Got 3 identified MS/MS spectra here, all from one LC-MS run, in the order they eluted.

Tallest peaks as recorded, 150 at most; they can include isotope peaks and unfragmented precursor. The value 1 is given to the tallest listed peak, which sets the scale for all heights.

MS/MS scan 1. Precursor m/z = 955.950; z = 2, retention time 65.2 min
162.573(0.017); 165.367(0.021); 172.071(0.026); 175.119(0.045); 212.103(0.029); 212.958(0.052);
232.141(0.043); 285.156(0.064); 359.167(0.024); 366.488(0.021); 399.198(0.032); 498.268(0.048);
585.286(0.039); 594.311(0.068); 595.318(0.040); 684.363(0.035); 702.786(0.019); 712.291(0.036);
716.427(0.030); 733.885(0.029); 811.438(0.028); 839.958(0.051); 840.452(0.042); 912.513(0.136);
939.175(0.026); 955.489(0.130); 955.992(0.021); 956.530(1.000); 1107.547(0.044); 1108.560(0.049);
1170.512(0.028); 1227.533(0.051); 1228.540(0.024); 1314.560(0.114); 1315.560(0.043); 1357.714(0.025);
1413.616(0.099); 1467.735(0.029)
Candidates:
  NGLNVVSGPVFDSDYDGR	0.99
Bonds covered: 10 of 17 | Neutral mass: 1909.885 Da | Order not shown by the fragments: N1-G2, P9-D12, S13-D16
Labelled peaks: 175.119 y1 +R, 232.141 y2 +G, 712.291 y6, 1170.512 y10, 1227.533 y11 +G, 1314.560 y12 +S, 1413.616 y13 +V, 172.071 b2 +NG, 285.156 b3 +L, 399.198 b4 +N, 498.268 b5 +V, 684.363 b7 +VS, 1228.540 y11 isotope, 1315.560 y12 isotope

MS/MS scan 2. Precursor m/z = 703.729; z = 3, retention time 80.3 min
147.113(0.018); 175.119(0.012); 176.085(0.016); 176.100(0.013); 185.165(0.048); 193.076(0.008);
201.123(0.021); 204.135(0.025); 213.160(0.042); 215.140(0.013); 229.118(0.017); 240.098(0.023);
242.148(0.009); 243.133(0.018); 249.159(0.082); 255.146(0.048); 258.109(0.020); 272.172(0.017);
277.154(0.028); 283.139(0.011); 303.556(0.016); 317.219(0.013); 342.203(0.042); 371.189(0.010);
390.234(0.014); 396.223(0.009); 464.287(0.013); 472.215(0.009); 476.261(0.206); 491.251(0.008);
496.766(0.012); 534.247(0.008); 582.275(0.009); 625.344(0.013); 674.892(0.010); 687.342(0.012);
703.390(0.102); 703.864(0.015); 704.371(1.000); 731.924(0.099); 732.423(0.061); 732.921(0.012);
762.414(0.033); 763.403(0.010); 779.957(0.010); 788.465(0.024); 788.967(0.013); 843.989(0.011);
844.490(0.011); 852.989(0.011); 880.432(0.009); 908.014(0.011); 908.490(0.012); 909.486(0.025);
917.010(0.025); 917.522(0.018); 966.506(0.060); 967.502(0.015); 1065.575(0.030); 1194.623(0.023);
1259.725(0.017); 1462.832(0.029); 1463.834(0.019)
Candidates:
  YLEQLPGQLKQFSLFLGK	0.90
Bonds covered: 7 of 17 | Neutral mass: 2108.165 Da | Order not shown by the fragments: Y1-L2, E3-Q4, P6-L14
Labelled peaks: 147.113 y1 +K, 204.135 y2 +G, 317.219 y3 +L, 464.287 y4 +F, 1462.832 y13, 731.924 y13^2+, 788.465 y14^2+ +L, 917.010 y16^2+ +EQ, 277.154 b2 +YL, 534.247 b4 +EQ, 674.892 y12-17^2+, 779.957 y14-17^2+, 843.989 y15-17^2+, 908.014 y16-18^2+, 908.490 y16-17^2+, 249.159 a2, 283.139 int. PGQ, 371.189 int. LEQ, 396.223 int. QLPG, 732.423 y13^2+ isotope, 732.921 y13^2+ 2nd isotope, 788.967 y14^2+ isotope, 844.490 y15-17^2+ isotope, 1463.834 y13 isotope
Probably co-isolated: VLEVGFGMAIAATK (2+, m/z 703.89): 213.160 b2, 342.203 b3, 390.234 y4, 762.414 y8, 909.486 y9, 966.506 y10, 1065.575 y11, 1194.623 y12

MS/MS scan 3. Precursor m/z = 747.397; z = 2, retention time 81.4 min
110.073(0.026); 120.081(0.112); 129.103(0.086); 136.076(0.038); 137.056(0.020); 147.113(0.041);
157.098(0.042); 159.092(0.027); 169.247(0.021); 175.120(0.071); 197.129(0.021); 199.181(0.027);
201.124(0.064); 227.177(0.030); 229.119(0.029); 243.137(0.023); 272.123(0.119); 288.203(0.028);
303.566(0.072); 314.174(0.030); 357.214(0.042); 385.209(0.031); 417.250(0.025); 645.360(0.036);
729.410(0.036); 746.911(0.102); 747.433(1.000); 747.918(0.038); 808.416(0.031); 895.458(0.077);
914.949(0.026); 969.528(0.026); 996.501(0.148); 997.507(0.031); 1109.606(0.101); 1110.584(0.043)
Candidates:
  GVDILTSYIDELR	0.99
Bonds covered: 10 of 12 | Neutral mass: 1492.779 Da | Order not shown by the fragments: G1-V2, I9-D10
Labelled peaks: 175.120 y1 +R, 288.203 y2 +L, 417.250 y3 +E, 645.360 y5 +ID, 808.416 y6 +Y, 895.458 y7 +S, 996.501 y8 +T, 1109.606 y9 +L, 157.098 b2 +GV, 272.123 b3 +D, 385.209 b4 +I, 129.103 a2, 357.214 a4, 199.181 int. IL-28, 201.124 int. DI-28, 227.177 int. IL, 229.119 int. DI, 243.137 int. EL, 136.076 imm Y, 997.507 y8 isotope

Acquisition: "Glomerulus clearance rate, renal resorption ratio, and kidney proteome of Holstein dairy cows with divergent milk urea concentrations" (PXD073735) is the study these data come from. This sample is of Bos taurus origin. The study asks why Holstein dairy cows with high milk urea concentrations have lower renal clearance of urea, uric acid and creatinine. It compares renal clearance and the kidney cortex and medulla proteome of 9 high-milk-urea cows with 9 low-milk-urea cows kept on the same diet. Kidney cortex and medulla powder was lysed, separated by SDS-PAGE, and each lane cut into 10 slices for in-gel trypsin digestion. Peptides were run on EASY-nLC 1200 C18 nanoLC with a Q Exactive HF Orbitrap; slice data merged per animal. Proteolytic enzyme: trypsin. Spectra were acquired on Q Exactive HF.